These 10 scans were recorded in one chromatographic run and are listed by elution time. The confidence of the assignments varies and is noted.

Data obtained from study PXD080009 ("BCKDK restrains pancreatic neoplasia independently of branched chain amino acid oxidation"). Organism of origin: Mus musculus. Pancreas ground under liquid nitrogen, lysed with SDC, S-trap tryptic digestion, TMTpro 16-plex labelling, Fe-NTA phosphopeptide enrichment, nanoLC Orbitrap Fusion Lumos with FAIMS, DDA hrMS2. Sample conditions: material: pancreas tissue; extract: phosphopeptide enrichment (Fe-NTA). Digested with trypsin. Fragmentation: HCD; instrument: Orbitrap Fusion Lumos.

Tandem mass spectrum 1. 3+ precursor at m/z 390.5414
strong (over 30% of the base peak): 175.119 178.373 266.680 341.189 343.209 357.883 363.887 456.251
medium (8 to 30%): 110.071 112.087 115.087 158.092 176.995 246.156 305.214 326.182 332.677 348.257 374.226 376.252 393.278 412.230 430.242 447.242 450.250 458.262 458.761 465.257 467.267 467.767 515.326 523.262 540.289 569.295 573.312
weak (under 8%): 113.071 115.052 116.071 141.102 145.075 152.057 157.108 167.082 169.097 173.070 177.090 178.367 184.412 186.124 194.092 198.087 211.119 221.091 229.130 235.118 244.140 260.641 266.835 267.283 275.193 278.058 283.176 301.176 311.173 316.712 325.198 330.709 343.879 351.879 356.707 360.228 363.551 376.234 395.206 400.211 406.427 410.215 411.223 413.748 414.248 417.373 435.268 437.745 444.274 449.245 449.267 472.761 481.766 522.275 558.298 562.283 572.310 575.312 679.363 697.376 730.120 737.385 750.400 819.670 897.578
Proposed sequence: [TMTpro]-ARQS[Phospho]PAR
Confidence: 0.99
Runners-up: none
Modifications: a TMTpro tag on the N-terminus and phosphorylation on S4
Error: -1.3 ppm
Bond coverage: 6 of 6
Organism: Mus musculus
Annotation: y1 175.119, y2 246.156, y3 343.209, b1 376.252, b2++ 266.680, b3++ 330.709, y1-H2O 157.108, y1-NH3 158.092, y2-NH3 229.130, y3-H2O 325.198, y3-NH3 326.182, y4-H3PO4 412.230, y5-H3PO4 540.289, b2-NH3 515.326, b5-H3PO4++ 413.748, b6-H3PO4++ 449.267, a1 348.257, p-H3PO4+++ 357.883, R-NH3 immonium 112.087, intact tag 305.214, b5-H3PO4++ isotope 414.248

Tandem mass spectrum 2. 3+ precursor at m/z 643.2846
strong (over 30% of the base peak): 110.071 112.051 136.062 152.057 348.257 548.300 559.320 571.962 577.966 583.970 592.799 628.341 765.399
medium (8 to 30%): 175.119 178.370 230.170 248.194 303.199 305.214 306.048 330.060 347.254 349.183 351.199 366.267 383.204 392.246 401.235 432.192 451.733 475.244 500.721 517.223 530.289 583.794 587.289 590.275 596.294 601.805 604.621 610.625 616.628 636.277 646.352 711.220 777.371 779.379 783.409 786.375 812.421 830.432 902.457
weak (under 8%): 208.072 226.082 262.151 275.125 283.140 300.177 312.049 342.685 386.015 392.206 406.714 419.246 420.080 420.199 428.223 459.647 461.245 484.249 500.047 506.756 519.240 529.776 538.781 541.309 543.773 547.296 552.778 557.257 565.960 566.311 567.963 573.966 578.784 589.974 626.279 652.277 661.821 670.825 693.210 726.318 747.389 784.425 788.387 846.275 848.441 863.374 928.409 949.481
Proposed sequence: [TMTpro]-SSS[Phospho]PGQHHS[Phospho]PLSSR
Confidence: 0.85
Runners-up: [TMTpro]-SS[Phospho]SPGQHHS[Phospho]PLSSR (prob. 0.15)
The doubt is over which residue is modified.
Modifications: a TMTpro tag on the N-terminus, phosphorylation on S3 and phosphorylation on S9
Error: +0.4 ppm
Bond coverage: 8 of 13
Organism: Mus musculus
Annotation for the leading candidate: y1 175.119, y2 262.151, y3 349.183, y5 559.320, y6 726.318, y7 863.374, y7++ 432.192, y8++ 500.721, b1 392.246, b6 928.409, y5-H2O 541.309, y6-H3PO4 628.341, y7-H3PO4 765.399, y7-H3PO4++ 383.204, y8-H3PO4 902.457, y8-H3PO4++ 451.733, y11-H3PO4++ 592.799, b3-H3PO4 548.300, b6-H3PO4 830.432, b7-H3PO4++ 484.249, b8-H3PO4++ 552.778, b9-H3PO4++ 636.277, p-H3PO4+++ 610.625, internal-PGQ 283.140, internal-PGQH 420.199, internal-PGQHH 557.257, H immonium 110.071, intact tag 305.214

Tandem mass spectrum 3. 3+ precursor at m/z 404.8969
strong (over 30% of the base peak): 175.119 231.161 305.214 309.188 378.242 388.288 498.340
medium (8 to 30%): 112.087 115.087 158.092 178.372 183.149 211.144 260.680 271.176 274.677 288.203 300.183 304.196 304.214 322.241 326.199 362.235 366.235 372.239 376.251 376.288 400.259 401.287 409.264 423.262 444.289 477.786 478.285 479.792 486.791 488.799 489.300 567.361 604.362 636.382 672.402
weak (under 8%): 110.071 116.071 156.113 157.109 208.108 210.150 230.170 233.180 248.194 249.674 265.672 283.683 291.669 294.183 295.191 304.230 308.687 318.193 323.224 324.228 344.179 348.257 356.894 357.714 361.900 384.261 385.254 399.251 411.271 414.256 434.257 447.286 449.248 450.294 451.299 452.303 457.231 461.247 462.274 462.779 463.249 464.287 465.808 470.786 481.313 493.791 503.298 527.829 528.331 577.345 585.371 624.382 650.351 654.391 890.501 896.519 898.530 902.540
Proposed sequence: [TMTpro]-RSS[Phospho]PLLR
Confidence: 0.70
Runners-up: [TMTpro]-RS[Phospho]SPLLR (prob. 0.30)
The doubt is over which residue is modified.
Annotation for the leading candidate: y1 175.119, y2 288.203, y3 401.287, y4 498.340, y4++ 249.674, b1++ 231.161, b2++ 274.677, b5++ 463.249, y1-H2O 157.109, y1-NH3 158.092, y2-NH3 271.176, y3-NH3 384.261, y4-NH3 481.313, y5-H3PO4 567.361, y6-H3PO4 654.391, b2-H2O++ 265.672, b3-H3PO4++ 309.188, b4-H3PO4++ 357.714, b5-H3PO4++ 414.256, p-H3PO4+++ 372.239, internal-PLL 324.228, R-NH3 immonium 112.087, intact tag 305.214

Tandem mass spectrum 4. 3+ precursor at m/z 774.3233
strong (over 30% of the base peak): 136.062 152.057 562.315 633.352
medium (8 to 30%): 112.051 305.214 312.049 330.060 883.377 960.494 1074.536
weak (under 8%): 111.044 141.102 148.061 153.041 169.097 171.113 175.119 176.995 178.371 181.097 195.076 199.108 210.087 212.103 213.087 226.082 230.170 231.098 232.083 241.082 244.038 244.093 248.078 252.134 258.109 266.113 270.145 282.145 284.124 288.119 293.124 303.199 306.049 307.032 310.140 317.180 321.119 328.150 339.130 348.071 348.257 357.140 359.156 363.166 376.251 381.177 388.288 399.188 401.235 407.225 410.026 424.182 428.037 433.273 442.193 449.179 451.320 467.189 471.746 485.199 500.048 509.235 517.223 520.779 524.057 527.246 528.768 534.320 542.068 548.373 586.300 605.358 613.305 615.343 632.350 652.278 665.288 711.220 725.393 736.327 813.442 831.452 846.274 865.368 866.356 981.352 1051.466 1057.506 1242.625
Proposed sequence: [TMTpro]-AGEAPTENPAPATEQS[Phospho]S[Phospho]AE
Confidence: 0.50
Runners-up: [TMTpro]-AGEAPTENPAPAT[Phospho]EQSS[Phospho]AE (prob. 0.25); [TMTpro]-AGEAPTENPAPAT[Phospho]EQS[Phospho]SAE (prob. 0.20)
The doubt is over which residue is modified.
Organism: Mus musculus
Annotation for the leading candidate: y1 148.061, b1 376.251, b2 433.273, b3 562.315, b4 633.352, b6 831.452, b7 960.494, b8 1074.536, b10 1242.625, y3-H3PO4 288.119, y9-H3PO4 981.352, b4-H2O 615.343, b6-H2O 813.442, b8-NH3 1057.506, a1 348.257, a3 534.320, a4 605.358, internal-APT-H2O 252.134, internal-GEA 258.109, internal-APT 270.145, internal-PTE-H2O 310.140, internal-PTE 328.150, internal-TEQ 359.156, internal-EAPT 399.188, internal-PTEN 442.193, internal-PATEQ 527.246, intact tag 305.214

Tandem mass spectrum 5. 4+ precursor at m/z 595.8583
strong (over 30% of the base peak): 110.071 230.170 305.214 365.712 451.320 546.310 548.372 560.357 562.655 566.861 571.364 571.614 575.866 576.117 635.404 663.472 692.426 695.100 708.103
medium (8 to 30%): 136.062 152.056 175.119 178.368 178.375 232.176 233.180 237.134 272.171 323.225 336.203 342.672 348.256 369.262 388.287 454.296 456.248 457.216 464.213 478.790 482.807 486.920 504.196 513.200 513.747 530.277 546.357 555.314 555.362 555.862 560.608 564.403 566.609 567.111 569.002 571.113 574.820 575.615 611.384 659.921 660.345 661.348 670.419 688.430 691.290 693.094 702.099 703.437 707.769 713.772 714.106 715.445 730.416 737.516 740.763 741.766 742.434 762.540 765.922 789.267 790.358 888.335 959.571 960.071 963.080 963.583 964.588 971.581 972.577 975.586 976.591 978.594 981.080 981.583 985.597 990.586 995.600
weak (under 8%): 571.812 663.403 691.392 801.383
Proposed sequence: [TMTpro]-K[TMTpro]TS[Phospho]GPPK[TMTpro]GPSK[TMTpro]
Confidence: 0.85
Runners-up: [TMTpro]-K[TMTpro]T[Phospho]SGPPK[TMTpro]GPSK[TMTpro] (prob. 0.15)
The doubt is over which residue is modified.
Modifications: a TMTpro tag on the N-terminus, a TMTpro tag on K1, phosphorylation on S3, a TMTpro tag on K7 and a TMTpro tag on K11
Error: +0.3 ppm
Bond coverage: 6 of 10
Organism: Mus musculus
Annotation for the leading candidate: y1 451.320, y3 635.404, y4 692.426, y7++ 659.921, y8++ 688.430, b1 737.516, b1++ 369.262, b3-H3PO4++ 454.296, b4-H3PO4++ 482.807, b5-NH3++ 571.812, p-H3PO4++++ 571.364, intact tag 305.214, p-H3PO4++++ isotope 571.614

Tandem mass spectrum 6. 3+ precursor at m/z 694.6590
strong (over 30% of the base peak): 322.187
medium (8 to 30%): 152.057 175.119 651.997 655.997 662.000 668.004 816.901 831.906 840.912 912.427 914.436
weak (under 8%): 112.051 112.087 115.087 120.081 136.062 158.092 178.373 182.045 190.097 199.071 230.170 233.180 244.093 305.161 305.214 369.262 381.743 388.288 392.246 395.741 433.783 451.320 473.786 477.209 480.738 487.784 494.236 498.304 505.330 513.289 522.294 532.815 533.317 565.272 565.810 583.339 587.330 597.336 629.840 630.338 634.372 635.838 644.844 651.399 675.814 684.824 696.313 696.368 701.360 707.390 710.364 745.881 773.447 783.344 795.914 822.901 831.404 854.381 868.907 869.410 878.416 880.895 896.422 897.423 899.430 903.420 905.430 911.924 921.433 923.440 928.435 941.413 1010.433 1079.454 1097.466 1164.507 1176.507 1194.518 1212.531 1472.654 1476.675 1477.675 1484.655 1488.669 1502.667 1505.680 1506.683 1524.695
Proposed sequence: [TMTpro]-SLERPSS[Phospho]SASMAGDFR
Confidence: 0.95
Runners-up: none
Modifications: a TMTpro tag on the N-terminus and phosphorylation on S7
Error: -1.1 ppm
Bond coverage: 13 of 15
Organism: Mus musculus
Annotation: y1 175.119, y2 322.187, y4 494.236, y5 565.272, y6 696.313, y7 783.344, y8 854.381, y9 941.413, b1 392.246, b2 505.330, b3 634.372, b4++ 395.741, b6++ 487.784, b14++ 880.895, y1-NH3 158.092, y2-NH3 305.161, y4-NH3 477.209, y10-H3PO4 1010.433, y11-H3PO4 1097.466, y12-H3PO4 1194.518, y13-H3PO4++ 675.814, b4-NH3 773.447, b7-H3PO4++ 522.294, b8-H3PO4++ 565.810, b10-H3PO4++ 644.844, b10-H2O++ 684.824, b11-H3PO4++ 710.364, b12-H3PO4++ 745.881, b14-H3PO4++ 831.906, p-H3PO4+++ 662.000, internal-AGD 244.093, R-NH3 immonium 112.087, F immonium 120.081, intact tag 305.214

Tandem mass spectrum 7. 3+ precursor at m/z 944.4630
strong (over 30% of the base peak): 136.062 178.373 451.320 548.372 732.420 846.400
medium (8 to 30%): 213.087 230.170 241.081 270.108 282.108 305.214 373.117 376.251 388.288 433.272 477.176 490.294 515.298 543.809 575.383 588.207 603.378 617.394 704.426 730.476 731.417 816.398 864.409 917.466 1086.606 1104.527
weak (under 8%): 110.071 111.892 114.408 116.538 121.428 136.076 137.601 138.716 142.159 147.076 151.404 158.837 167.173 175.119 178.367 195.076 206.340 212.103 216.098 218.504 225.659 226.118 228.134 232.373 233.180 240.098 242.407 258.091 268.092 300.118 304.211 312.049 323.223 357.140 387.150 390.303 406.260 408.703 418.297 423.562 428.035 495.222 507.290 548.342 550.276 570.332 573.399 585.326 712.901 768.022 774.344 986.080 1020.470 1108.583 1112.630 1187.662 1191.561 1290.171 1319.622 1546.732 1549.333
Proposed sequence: [TMTpro]-ANIEPC[Carbamidomethyl]DSQVQTGPDSLS[Phospho]PK[TMTpro]
Confidence: 0.98
Runners-up: none
Modifications: a TMTpro tag on the N-terminus, carbamidomethylation on C6, phosphorylation on S18 and a TMTpro tag on K20
Error: -1.2 ppm
Bond coverage: 9 of 19
Organism: Mus musculus
Annotation: y1 451.320, y2 548.372, b1 376.251, b2 490.294, b3 603.378, b4 732.420, b7 1104.527, b8 1191.561, b9 1319.622, y3-H3PO4 617.394, y4-H3PO4 730.476, y7-H3PO4++ 515.298, y8-H3PO4 1086.606, y8-H3PO4++ 543.809, y9-H3PO4 1187.662, a3 575.383, a4 704.426, internal-GPD 270.108, internal-PDS-H2O 282.108, internal-PDS 300.118, internal-GPDS 357.140, internal-PC[Carbamidomethyl]D 373.117, internal-PC[Carbamidomethyl]DSQ 588.207, intact tag 305.214

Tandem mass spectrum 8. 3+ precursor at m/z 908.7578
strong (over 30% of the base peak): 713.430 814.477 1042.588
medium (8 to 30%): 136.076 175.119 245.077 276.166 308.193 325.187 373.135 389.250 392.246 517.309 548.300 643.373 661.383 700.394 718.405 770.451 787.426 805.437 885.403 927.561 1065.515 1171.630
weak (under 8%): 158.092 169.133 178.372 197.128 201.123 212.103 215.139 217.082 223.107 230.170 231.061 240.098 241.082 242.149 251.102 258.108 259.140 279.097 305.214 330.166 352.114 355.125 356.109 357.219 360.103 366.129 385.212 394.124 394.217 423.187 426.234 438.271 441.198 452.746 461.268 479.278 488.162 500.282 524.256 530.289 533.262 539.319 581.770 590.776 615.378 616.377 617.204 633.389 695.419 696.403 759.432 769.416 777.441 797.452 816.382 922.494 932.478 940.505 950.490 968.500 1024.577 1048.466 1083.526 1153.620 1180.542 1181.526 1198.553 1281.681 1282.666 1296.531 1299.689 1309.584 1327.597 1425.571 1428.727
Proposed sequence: [TMTpro]-SSS[Phospho]LGSYDDEQEDLTPVQLTR
Confidence: 0.99
Runners-up: none
Modifications: a TMTpro tag on the N-terminus and phosphorylation on S3
Error: +0.6 ppm
Bond coverage: 15 of 20
Organism: Mus musculus
Annotation: y1 175.119, y2 276.166, y3 389.250, y4 517.309, y5 616.377, y6 713.430, y6++ 357.219, y7 814.477, y8 927.561, y9 1042.588, y10 1171.630, y11 1299.689, y12 1428.727, b1 392.246, b2 479.278, b5 816.382, b9 1296.531, b10 1425.571, y1-NH3 158.092, y2-NH3 259.140, y4-NH3 500.282, y6-H2O 695.419, y6-NH3 696.403, y7-NH3 797.452, y9-H2O 1024.577, y10-H2O 1153.620, y11-H2O 1281.681, y11-NH3 1282.666, b2-H2O 461.268, b3-H3PO4 548.300, b4-H3PO4 661.383, b5-H3PO4 718.405, b6-H3PO4 805.437, b6-H2O 885.403, b7-H3PO4 968.500, b7-H2O 1048.466, b8-H3PO4 1083.526, b9-H3PO4 1198.553, b10-H3PO4 1327.597, internal-PV-CO 169.133, internal-PV 197.128, internal-LT 215.139, internal-DE-CO 217.082, internal-SY-CO 223.107, internal-DD 231.061, internal-EQ-H2O 240.098, internal-QL 242.149, internal-DE 245.077, internal-SY 251.102, internal-EQ 258.108, internal-YD 279.097, internal-PVQ 325.187, internal-DLT 330.166, internal-DEQ-H2O 355.125, internal-DDE 360.103, internal-SYD 366.129, internal-DEQ 373.135, internal-YDD 394.124, internal-TPVQ 426.234, internal-PVQL 438.271, internal-DDEQ 488.162, internal-PVQLT 539.319, Y immonium 136.076, intact tag 305.214

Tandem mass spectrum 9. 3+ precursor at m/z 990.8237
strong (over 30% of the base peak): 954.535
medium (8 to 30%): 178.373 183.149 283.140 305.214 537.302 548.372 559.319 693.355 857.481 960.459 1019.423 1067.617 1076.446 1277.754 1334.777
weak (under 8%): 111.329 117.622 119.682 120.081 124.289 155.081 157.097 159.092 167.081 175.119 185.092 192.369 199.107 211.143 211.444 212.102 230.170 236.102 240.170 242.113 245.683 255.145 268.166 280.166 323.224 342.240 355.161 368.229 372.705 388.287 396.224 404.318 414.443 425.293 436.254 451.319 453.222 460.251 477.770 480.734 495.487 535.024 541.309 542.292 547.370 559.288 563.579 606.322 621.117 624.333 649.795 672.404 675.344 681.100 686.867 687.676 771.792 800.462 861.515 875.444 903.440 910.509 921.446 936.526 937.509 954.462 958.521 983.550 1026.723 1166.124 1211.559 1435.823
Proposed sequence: [TMTpro]-MTSS[Phospho]PMGPSSTSTGPILPGGALPTSVR
Confidence: 0.98
Runners-up: none
Modifications: a TMTpro tag on the N-terminus and phosphorylation on S4
Error: -2.4 ppm
Bond coverage: 15 of 26
Annotation: y1 175.119, y5 559.319, y5++ 280.166, y6 672.404, y8 800.462, y9 857.481, y10 954.535, y10++ 477.770, y11 1067.617, y13 1277.754, y14 1334.777, y15 1435.823, b1 436.254, b2 537.302, b3 624.333, b6 1019.423, b7 1076.446, y5-H2O 541.309, y5-NH3 542.292, y10-H2O 936.526, y10-NH3 937.509, b3-H2O 606.322, b4-H3PO4 693.355, b6-H3PO4 921.446, internal-GP 155.081, internal-PS-CO 157.097, internal-PS-H2O 167.081, internal-PI-CO 183.149, internal-PS 185.092, internal-PT 199.107, internal-PI 211.143, internal-PGG 212.102, internal-GPS 242.113, internal-GPI 268.166, internal-PGGA 283.140, internal-PGGAL 396.224, intact tag 305.214

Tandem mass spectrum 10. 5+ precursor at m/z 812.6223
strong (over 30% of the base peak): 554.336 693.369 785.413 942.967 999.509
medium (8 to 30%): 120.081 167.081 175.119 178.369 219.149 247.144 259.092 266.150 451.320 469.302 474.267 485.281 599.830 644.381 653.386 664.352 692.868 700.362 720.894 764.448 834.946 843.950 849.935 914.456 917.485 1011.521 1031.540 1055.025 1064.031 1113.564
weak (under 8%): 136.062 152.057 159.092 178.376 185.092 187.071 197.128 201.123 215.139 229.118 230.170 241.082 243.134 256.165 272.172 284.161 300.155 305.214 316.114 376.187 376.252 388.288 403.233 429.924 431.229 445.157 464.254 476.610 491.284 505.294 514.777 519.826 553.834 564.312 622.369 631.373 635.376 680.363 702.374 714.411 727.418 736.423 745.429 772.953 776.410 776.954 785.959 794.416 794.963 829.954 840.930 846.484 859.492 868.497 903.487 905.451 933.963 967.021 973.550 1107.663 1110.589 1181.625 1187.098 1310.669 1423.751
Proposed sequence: [TMTpro]-AEK[TMTpro]TS[Phospho]PTPSVFVELGEEELEAVTARPEAVER
Confidence: 0.95
Runners-up: none
Modifications: a TMTpro tag on the N-terminus, a TMTpro tag on K3 and phosphorylation on S5
Error: +0.1 ppm
Bond coverage: 24 of 30
Organism: Mus musculus
Annotation: y1 175.119, y3 403.233, y4 474.267, y6 700.362, y8++ 464.254, y9++ 514.777, y10++ 564.312, y11++ 599.830, y12++ 664.352, y13++ 720.894, y14++ 785.413, y15++ 849.935, y16++ 914.456, y17++ 942.967, y18++ 999.509, y19++ 1064.031, y20++ 1113.564, y21++ 1187.098, b1 376.252, b2 505.294, b3++ 469.302, b4++ 519.826, b7++ 702.374, b9++ 794.416, b10++ 843.950, b11++ 917.485, b12++ 967.021, b13++ 1031.540, y9-NH3 1011.521, y10-NH3 1110.589, y11-NH3 1181.625, y12-NH3 1310.669, y13-NH3 1423.751, y14-H2O++ 776.410, y15-H2O++ 840.930, y16-H2O++ 905.451, y17-H2O++ 933.963, y19-H2O++ 1055.025, b5-H3PO4 1107.663, b5-H3PO4++ 554.336, b7-H3PO4++ 653.386, b7-H2O++ 693.369, b9-H3PO4++ 745.429, b10-H3PO4++ 794.963, b10-H2O++ 834.946, b11-H3PO4++ 868.497, internal-PS-H2O 167.081, internal-PS 185.092, internal-GE 187.071, internal-VT 201.123, internal-EL-CO 215.139, internal-VF-CO 219.149, internal-VE 229.118, internal-EE-H2O 241.082, internal-EL 243.134, internal-VF 247.144, internal-EE 259.092, internal-PSV-H2O 266.150, internal-PSV 284.161, internal-ELG 300.155, internal-GEE 316.114, internal-FVE 376.187, internal-PSVF 431.229, internal-GEEE 445.157, F immonium 120.081, intact tag 305.214